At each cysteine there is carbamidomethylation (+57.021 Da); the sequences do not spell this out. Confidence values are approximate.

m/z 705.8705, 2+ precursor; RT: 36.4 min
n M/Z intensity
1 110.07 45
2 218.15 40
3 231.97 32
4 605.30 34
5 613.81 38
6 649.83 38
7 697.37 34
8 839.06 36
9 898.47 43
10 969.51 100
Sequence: LAQEAKQEASHAK
Probability correct: 90%
PTMs: none
Molecular formula: C59H99N19O21
Intensity explained: 68%
Bonds covered: 4 of 12
From protein: Energy-dependent translational throttle protein EttA (ettA, Q9HVJ1)
Observed mass: 1409.726 Da
Order taken from the database: L1-A2, Q3-E8, S10-H11, A12-K13
Ion assignments: 110.07: immonium H, 218.15: y2, 605.30: y11-NH3^2+, 613.81: y11^2+, 898.47: b8, 969.51: b9

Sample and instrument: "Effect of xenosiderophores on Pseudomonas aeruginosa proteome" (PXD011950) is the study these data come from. The sample under study is from Pseudomonas aeruginosa PAO1. Experimental condition: strain: PAO1; material: cell lysate; medium: iron-starvation medium. For digestion, trypsin was used. The instrument in this experiment was Q Exactive.